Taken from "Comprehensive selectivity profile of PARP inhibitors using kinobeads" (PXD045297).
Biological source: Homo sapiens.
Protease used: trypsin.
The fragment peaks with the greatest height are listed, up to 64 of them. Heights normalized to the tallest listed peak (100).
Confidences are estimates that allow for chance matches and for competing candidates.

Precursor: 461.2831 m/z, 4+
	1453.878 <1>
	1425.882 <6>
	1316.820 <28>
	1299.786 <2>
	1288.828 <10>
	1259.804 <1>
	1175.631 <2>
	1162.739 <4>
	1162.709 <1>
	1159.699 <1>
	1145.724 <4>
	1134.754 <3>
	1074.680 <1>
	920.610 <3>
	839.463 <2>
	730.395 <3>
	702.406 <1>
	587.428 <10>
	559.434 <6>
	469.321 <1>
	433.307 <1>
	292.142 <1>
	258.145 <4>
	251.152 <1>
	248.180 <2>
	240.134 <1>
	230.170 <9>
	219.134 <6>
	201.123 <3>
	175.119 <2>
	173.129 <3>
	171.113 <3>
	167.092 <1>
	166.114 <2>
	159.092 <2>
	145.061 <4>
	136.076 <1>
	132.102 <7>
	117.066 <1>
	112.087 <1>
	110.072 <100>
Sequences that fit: {"(+229.16)-K(+229.16)PPRPGAPGHLGSL": 0.99}
Share of listed intensity explained: 89%
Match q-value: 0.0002
Protein match: Focal adhesion kinase 1 (PTK2, Q05397)
Location: 875-888
Taxon: Homo sapiens
Neutral mass: 1841.103 Da
Stretches of unproven order: P2-R4, P5-A7, L11-G12
Peak annotations: 132.10 = y1 | 219.13 = y2 | 587.43 = b1 | 469.32 = b4++ | 1162.74 = b7 | 1259.80 = b8 | 1316.82 = b9 | 1453.88 = b10 | 201.12 = y2-H2O | 258.15 = y3-H2O | 920.61 = b4-NH3 | 1074.68 = b6-NH3 | 1145.72 = b7-NH3 | 1299.79 = b9-NH3 | 559.43 = a1 | 1134.75 = a7 | 1288.83 = a9 | 1425.88 = a10 | 117.07 = int. GS-CO | 145.06 = int. GS | 171.11 = int. LG | 251.15 = int. HL | 292.14 = int. PGH | 110.07 = Imm-H | 112.09 = Imm-R-NH3 | 230.17 = cleaved tag